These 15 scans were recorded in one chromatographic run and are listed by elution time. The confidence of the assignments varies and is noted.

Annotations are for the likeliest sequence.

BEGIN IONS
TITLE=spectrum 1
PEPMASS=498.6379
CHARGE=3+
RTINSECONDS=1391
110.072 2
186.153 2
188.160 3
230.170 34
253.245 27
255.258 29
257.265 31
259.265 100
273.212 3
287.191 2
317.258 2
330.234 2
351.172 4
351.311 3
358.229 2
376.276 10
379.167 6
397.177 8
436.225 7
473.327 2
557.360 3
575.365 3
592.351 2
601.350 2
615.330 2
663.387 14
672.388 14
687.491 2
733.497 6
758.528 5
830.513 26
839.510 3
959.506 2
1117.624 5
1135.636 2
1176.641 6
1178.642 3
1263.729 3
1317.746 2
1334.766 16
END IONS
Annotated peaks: 376.276 -> y1 +K(tmt), 592.351 -> y3 +TD, 663.387 -> y4 +A, 287.191 -> b1 +(tmt)-G, 358.229 -> b2 +A, 830.513 -> b4 +K(tmt)D, 1117.624 -> b7 +ATD, 330.234 -> a2, 687.491 -> a3, 230.170 -> intact tag
Match: (tmt)-GAK(tmt)DATDK(tmt) at M+1, confident
Modified residues: a TMT 6/10/11-plex tag on the N-terminus, a TMT 6/10/11-plex tag on K3 and a TMT 6/10/11-plex tag on K8
Calculated monoisotopic mass: 1491.8865 Da
Bonds covered: 5 of 7
Order not shown by the fragments: K3-D4, T6-D7

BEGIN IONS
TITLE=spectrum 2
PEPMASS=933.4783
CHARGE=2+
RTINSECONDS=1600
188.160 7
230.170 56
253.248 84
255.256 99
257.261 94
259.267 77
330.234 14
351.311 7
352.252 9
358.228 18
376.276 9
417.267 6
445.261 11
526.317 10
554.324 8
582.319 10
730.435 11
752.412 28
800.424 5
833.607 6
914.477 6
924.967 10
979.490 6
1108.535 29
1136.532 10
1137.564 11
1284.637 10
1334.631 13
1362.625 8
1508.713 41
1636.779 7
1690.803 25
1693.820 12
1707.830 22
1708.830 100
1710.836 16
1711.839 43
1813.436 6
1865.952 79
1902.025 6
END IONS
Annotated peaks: 376.276 -> y1 +K(tmt), 730.435 -> y4 +PEQ, 1137.564 -> y8, 1284.637 -> y9 +F, 358.228 -> b1 +(tmt)-Q, 445.261 -> b2 +S, 582.319 -> b3 +H, 800.424 -> b5 +FA, 1136.532 -> b8 +NAE(na), 1362.625 -> b10 +PE, 330.234 -> a1, 417.267 -> a2, 554.324 -> a3, 1108.535 -> a8, 1334.631 -> a10, 924.967 -> precursor-NH3(2+), 1865.952 -> precursor, 230.170 -> intact tag
Match: (tmt)-QSHFANAEPEQK(tmt) with a sodium ion in place of a proton (+21.982 Da); the site is not settled, likely

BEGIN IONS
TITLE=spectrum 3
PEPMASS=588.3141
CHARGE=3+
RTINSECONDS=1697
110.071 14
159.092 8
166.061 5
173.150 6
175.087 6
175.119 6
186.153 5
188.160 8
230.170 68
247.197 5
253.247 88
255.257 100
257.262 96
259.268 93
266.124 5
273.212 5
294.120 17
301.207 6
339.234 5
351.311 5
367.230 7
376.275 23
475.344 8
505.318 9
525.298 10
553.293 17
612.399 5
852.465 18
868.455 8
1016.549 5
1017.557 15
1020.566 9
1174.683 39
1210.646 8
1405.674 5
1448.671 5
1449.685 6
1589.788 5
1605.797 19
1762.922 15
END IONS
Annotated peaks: 376.275 -> y1 +K(tmt), 505.318 -> y2 +E, 852.465 -> y5 +PSY, 1210.646 -> y7 +W(ox)R, 367.230 -> b1 +(tmt)-H, 553.293 -> b3 +GE, 339.234 -> a1, 525.298 -> a3, 1762.922 -> precursor, 110.071 -> imm H, 159.092 -> imm W, 230.170 -> intact tag
Match: (tmt)-HGEW(ox)RPSYEK(tmt), unlikely; else (tmt)-HGEWRP(ox)SYEK(tmt), unlikely

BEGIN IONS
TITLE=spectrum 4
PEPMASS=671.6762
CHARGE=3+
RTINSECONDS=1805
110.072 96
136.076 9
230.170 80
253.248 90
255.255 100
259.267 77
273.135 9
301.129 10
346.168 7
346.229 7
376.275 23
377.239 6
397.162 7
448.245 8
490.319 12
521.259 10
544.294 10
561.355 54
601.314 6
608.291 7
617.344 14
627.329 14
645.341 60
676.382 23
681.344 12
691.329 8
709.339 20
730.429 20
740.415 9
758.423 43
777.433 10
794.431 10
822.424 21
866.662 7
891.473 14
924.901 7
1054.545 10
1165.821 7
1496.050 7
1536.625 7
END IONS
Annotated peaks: 376.275 -> y1 +K(tmt), 490.319 -> y2 +N, 561.355 -> y3 +A, 676.382 -> y4 +N(deam), 777.433 -> y5 +T, 891.473 -> y6 +N, 1054.545 -> y7 +Y, 521.259 -> b3 +(tmt)-GSM(ox), 608.291 -> b4 +S, 709.339 -> b5 +T, 822.424 -> b6 +I, 544.294 -> b4-CH4SO, 645.341 -> b5-CH4SO, 691.329 -> b5-H2O, 758.423 -> b6-CH4SO, 346.229 -> a2, 681.344 -> a5, 794.431 -> a6, 110.072 -> imm H, 136.076 -> imm Y, 230.170 -> intact tag
Match: (tmt)-GSM(ox)STIHYNTN(deam)ANK(tmt), confident
Modified residues: a TMT 6/10/11-plex tag on the N-terminus, oxidation on M3, deamidation on N11 and a TMT 6/10/11-plex tag on K14
Calculated monoisotopic mass: 2012.0039 Da
Bonds covered: 11 of 13
Order not shown by the fragments: G1-M3

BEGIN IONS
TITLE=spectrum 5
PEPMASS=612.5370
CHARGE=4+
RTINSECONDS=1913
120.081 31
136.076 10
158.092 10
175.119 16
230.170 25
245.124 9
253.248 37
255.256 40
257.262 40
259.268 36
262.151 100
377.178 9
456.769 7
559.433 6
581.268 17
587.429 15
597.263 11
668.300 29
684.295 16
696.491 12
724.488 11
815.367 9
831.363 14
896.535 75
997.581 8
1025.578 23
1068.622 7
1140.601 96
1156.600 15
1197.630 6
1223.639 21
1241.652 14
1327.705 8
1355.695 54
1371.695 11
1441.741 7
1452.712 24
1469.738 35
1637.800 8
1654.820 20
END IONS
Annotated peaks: none made
Match: unidentified

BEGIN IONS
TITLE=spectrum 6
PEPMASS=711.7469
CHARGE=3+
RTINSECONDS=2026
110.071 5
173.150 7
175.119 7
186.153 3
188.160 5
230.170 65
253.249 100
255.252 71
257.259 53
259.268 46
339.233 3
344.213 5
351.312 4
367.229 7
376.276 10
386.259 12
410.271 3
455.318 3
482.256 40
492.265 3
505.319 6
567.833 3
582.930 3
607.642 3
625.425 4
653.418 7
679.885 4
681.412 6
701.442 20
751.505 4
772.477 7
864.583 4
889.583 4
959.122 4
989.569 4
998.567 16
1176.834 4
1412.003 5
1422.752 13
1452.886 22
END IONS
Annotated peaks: 376.276 -> y1 +K(tmt), 505.319 -> y2 +E, 701.442 -> y4 +PV, 772.477 -> y5 +A, 998.567 -> y7 +PE, 1452.886 -> y9 +PK(tmt), 367.229 -> b1 +(tmt)-H, 482.256 -> b2 +D, 567.833 -> b6(2+), 339.233 -> a1, 653.418 -> int(PTPK(tmt)), 681.412 -> int(PK(tmt)PE), 110.071 -> imm H, 230.170 -> intact tag
Match: (tmt)-HDPTPK(tmt)PEAPVEK(tmt) at M+1, confident
Modified residues: a TMT 6/10/11-plex tag on the N-terminus, a TMT 6/10/11-plex tag on K6 and a TMT 6/10/11-plex tag on K13
Calculated monoisotopic mass: 2131.2246 Da
Bonds covered: 8 of 12
Order not shown by the fragments: P3-T4, P5-K6, P7-E8, P10-V11

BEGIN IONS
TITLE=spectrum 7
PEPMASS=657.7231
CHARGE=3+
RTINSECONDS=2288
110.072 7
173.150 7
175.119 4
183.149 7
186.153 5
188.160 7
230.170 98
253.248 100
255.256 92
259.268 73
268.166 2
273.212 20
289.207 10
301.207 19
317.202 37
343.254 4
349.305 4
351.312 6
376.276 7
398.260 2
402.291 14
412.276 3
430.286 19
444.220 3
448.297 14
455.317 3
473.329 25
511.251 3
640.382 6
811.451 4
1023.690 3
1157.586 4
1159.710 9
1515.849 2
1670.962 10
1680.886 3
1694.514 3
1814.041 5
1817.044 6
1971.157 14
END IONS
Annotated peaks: 376.276 -> y1 +K(tmt), 473.329 -> y2 +P, 1159.710 -> y6, 301.207 -> b1 +(tmt)-A, 398.260 -> b2 +P, 811.451 -> b6, 455.317 -> y2-H2O, 273.212 -> a1, 230.170 -> intact tag
Match: (tmt)-APLGQDAEEK(tmt)PK(tmt) at M+1, probable
Modified residues: a TMT 6/10/11-plex tag on the N-terminus, a TMT 6/10/11-plex tag on K10 and a TMT 6/10/11-plex tag on K12
Calculated monoisotopic mass: 1969.1453 Da
Bonds covered: 5 of 11
Order not shown by the fragments: L3-D6, A7-K10

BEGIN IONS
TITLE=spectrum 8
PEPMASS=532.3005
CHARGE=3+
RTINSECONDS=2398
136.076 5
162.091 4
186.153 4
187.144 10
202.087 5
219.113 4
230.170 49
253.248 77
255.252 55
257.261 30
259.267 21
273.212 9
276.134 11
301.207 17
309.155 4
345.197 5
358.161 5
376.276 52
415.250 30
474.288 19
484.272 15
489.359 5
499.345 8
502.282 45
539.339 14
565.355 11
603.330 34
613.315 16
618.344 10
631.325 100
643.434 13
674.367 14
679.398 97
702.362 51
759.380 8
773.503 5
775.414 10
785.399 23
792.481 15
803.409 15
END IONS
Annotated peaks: 376.276 -> y1 +K(tmt), 539.339 -> y2 +Y, 679.398 -> y4 +GT(-h2o), 792.481 -> y5 +L, 301.207 -> b1 +(tmt)-A, 415.250 -> b2 +N, 502.282 -> b3 +S, 631.325 -> b4 +E, 702.362 -> b5 +A, 803.409 -> b6 +T, 484.272 -> b3-H2O, 613.315 -> b4-H2O, 785.399 -> b6-H2O, 273.212 -> a1, 474.288 -> a3, 603.330 -> a4, 674.367 -> a5, 775.414 -> a6, 136.076 -> imm Y, 230.170 -> intact tag
Match: (tmt)-ANSEATLGT(-h2o)YK(tmt), probable
Modified residues: a TMT 6/10/11-plex tag on the N-terminus, dehydration on T9 and a TMT 6/10/11-plex tag on K11
Calculated monoisotopic mass: 1593.8768 Da
Bonds covered: 9 of 10
Order not shown by the fragments: G8-T9

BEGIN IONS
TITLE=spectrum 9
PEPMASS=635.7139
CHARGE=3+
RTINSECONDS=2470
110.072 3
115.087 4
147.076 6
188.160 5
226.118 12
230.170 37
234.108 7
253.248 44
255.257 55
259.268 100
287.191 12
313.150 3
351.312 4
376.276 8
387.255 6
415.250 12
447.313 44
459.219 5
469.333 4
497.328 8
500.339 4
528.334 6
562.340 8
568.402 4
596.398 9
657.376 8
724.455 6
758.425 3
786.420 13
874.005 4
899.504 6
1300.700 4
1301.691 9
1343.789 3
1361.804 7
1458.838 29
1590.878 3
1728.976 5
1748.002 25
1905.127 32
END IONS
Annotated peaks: 376.276 -> y1 +K(tmt), 447.313 -> y2 +A, 562.340 -> y3 +N(deam), 287.191 -> b1 +(tmt)-G, 415.250 -> b2 +Q, 528.334 -> b3 +I, 657.376 -> b4 +E, 786.420 -> b5 +E, 899.504 -> b6 +L, 1343.789 -> b8 +SK(tmt), 387.255 -> a2, 500.339 -> a3, 758.425 -> a5, 1905.127 -> precursor, 230.170 -> intact tag
Match: (tmt)-GQIEELSK(tmt)N(deam)AK(tmt), confident
Modified residues: a TMT 6/10/11-plex tag on the N-terminus, a TMT 6/10/11-plex tag on K8, deamidation on N9 and a TMT 6/10/11-plex tag on K11
Calculated monoisotopic mass: 1904.1187 Da
Bonds covered: 9 of 10
Order not shown by the fragments: S7-K8

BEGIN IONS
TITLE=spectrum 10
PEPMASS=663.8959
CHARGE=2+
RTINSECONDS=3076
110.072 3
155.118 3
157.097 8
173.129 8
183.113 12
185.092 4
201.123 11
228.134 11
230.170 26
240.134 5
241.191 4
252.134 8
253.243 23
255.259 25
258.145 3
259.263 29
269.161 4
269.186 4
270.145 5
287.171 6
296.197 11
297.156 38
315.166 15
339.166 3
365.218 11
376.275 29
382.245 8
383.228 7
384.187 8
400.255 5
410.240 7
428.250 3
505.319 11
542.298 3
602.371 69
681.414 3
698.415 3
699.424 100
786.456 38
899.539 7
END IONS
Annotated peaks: 376.275 -> y1 +K(tmt), 505.319 -> y2 +E, 602.371 -> y3 +P, 699.424 -> y4 +P, 786.456 -> y5 +S, 899.539 -> y6 +I, 228.134 -> b3 +GGL, 315.166 -> b4 +S, 428.250 -> b5 +I, 681.414 -> y4-H2O, 297.156 -> b4-H2O, 410.240 -> b5-H2O, 287.171 -> a4, 400.255 -> a5, 157.097 -> int(SP-CO), 173.129 -> int(LS-CO), 183.113 -> int(LS-H2O), 185.092 -> int(SP), 201.123 -> int(LS), 240.134 -> int(GLS-H2O), 258.145 -> int(GLS), 230.170 -> intact tag
Match: GGLSIISPPEK(tmt), confident
Modified residues: a TMT 6/10/11-plex tag on K11
Calculated monoisotopic mass: 1325.7758 Da
Bonds covered: 8 of 10
Order not shown by the fragments: G1-L3

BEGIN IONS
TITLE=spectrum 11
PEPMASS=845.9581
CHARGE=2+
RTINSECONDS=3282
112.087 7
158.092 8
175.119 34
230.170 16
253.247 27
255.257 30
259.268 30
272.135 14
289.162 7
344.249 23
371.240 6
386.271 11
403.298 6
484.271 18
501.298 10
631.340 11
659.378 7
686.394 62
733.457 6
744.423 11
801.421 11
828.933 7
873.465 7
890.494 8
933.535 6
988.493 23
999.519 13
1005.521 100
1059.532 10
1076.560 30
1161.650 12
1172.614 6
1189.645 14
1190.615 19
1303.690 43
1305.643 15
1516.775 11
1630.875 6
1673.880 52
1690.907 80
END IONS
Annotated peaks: 175.119 -> y1 +R, 289.162 -> y2 +N, 686.394 -> y6, 801.421 -> y7 +D, 1190.615 -> y10 +FLE, 1305.643 -> y11 +D, 386.271 -> b1 +(tmt)-R, 501.298 -> b2 +D, 890.494 -> b5 +FLE, 1005.521 -> b6 +D, 1076.560 -> b7 +A, 1189.645 -> b8 +L, 1303.690 -> b9 +N, 158.092 -> y1-NH3, 272.135 -> y2-NH3, 484.271 -> b2-NH3, 631.340 -> b3-NH3, 744.423 -> b4-NH3, 873.465 -> b5-NH3, 988.493 -> b6-NH3, 1059.532 -> b7-NH3, 1172.614 -> b8-NH3, 1161.650 -> a8, 1690.907 -> precursor, 112.087 -> imm R-NH3, 230.170 -> intact tag
Match: (tmt)-RDFLEDALNVNR, likely

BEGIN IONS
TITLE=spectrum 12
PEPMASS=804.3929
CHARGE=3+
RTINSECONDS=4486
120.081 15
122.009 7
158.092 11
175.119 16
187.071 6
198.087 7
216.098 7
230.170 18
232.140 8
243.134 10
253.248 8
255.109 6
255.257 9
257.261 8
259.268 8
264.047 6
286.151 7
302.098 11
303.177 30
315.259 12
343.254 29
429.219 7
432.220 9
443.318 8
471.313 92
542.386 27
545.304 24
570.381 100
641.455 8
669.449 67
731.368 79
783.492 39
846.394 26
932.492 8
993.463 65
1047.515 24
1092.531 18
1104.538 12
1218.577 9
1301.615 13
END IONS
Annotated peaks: 175.119 -> y1 +R, 232.140 -> y2 +G, 303.177 -> y3 +A, 432.220 -> y4 +E, 545.304 -> y5 +L, 731.368 -> y7 +GE, 846.394 -> y8 +D, 993.463 -> y9 +F, 1092.531 -> y10 +V, 343.254 -> b1 +[+229.1629]-L, 471.313 -> b2 +Q, 570.381 -> b3 +V, 669.449 -> b4 +V, 783.492 -> b5 +N, 932.492 -> b6 +C[+45.9877], 1047.515 -> b7 +N[+0.9840], 1104.538 -> b8 +G, 1218.577 -> b9 +N, 158.092 -> y1-NH3, 286.151 -> y3-NH3, 1301.615 -> b10-H2O, 315.259 -> a1, 443.318 -> a2, 542.386 -> a3, 641.455 -> a4, 187.071 -> int(GE), 198.087 -> int(NT-H2O), 216.098 -> int(NT), 243.134 -> int(EL), 264.047 -> int(NC[+45.9877]), 302.098 -> int(DGE), 120.081 -> imm F, 230.170 -> intact tag
Match: [+229.1629]-LQVVNC[+45.9877]N[+0.9840]GNTVFDGELEAGR, probable

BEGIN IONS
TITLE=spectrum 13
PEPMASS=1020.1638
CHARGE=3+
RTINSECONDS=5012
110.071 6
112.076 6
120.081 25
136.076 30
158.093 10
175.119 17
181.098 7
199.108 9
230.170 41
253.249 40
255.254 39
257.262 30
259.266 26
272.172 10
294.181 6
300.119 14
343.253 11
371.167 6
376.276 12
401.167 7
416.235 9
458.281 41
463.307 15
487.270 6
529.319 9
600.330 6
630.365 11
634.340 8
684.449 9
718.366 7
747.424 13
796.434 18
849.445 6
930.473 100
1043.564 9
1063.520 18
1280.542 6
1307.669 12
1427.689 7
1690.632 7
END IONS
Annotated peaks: 376.276 -> y1 +K(tmt), 463.307 -> y2 +S, 416.235 -> b2 +(tmt)-AD, 487.270 -> b3 +A, 634.340 -> b4 +F, 747.424 -> b5 +L, 1063.520 -> b8 +SND, 120.081 -> imm F, 136.076 -> imm Y, 230.170 -> intact tag
Match: (tmt)-ADAFLSNDYYESDIAWM(ox)ELDSK(tmt) at M+1, likely; else (tmt)-ADAFLSNDYYESDIAW(ox)MELDSK(tmt) at M+1, unlikely

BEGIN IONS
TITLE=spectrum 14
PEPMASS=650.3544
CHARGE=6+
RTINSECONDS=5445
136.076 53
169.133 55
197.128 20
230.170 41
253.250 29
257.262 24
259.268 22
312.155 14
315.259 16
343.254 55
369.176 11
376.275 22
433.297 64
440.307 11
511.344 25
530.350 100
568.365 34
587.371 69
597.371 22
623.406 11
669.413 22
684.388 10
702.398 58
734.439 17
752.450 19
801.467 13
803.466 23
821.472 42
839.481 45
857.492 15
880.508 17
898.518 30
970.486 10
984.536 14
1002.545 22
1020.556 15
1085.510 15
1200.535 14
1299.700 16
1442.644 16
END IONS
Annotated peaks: 376.275 -> y1 +K(tmt), 433.297 -> y2 +G, 530.350 -> y3 +P, 587.371 -> y4 +G, 702.398 -> y5 +N(deam), 801.467 -> y6 +V, 898.518 -> y7 +P, 343.254 -> b1 +(tmt)-L, 440.307 -> b2 +P, 511.344 -> b3 +A, 568.365 -> b4 +G, 669.413 -> b5 +T, 857.492 -> b7 +TS, 1020.556 -> b8 +Y, 752.450 -> b6-H2O, 839.481 -> b7-H2O, 1002.545 -> b8-H2O, 315.259 -> a1, 1299.700 -> precursor(3+), 169.133 -> int(PV-CO), 197.128 -> int(PV), 312.155 -> int(PVN(deam)), 369.176 -> int(PVN(deam)G), 136.076 -> imm Y, 230.170 -> intact tag
Match: (tmt)-LPAGTTSYLVNQDDEEDLRLVDLVIPVN(deam)GPGK(tmt), probable
Modified residues: a TMT 6/10/11-plex tag on the N-terminus, deamidation on N28 and a TMT 6/10/11-plex tag on K32
Calculated monoisotopic mass: 3896.0825 Da
Bonds covered: 14 of 31
Order not shown by the fragments: T6-S7, L9-I25

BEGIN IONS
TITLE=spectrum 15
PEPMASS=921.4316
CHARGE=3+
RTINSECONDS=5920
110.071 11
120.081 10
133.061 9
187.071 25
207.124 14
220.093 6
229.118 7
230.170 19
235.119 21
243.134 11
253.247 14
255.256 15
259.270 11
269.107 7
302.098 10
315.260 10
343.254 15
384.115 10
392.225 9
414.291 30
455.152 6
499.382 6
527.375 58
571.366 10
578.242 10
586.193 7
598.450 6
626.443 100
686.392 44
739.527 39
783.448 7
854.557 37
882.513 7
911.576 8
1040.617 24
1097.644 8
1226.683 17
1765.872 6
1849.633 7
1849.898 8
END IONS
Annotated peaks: 133.061 -> y1 +N, 220.093 -> y2 +S, 578.242 -> y6, 343.254 -> b1 +[+229.1629]-I, 414.291 -> b2 +A, 527.375 -> b3 +L, 626.443 -> b4 +V, 739.527 -> b5 +I, 854.557 -> b6 +D, 911.576 -> b7 +G, 1040.617 -> b8 +E, 1097.644 -> b9 +G, 1226.683 -> b10 +E, 315.260 -> a1, 499.382 -> a3, 598.450 -> a4, 187.071 -> int(GE), 207.124 -> int(PH-CO), 229.118 -> int(ID), 235.119 -> int(PH), 243.134 -> int(EL), 269.107 -> int(HM), 302.098 -> int(DGE), 384.115 -> int(C[+45.9877]PH), 455.152 -> int(AC[+45.9877]PH), 110.071 -> imm H, 230.170 -> intact tag
Match: [+229.1629]-IALVIDGEGELEMAC[+45.9877]PHMPSSSSN, probable

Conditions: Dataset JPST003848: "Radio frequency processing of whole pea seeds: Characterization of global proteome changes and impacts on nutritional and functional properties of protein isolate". The sample material stems from Lathyrus oleraceus subsp. oleraceus. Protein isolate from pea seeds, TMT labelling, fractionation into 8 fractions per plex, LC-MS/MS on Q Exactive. Proteins were cut into peptides with trypsin. MS/MS acquired on Q Exactive.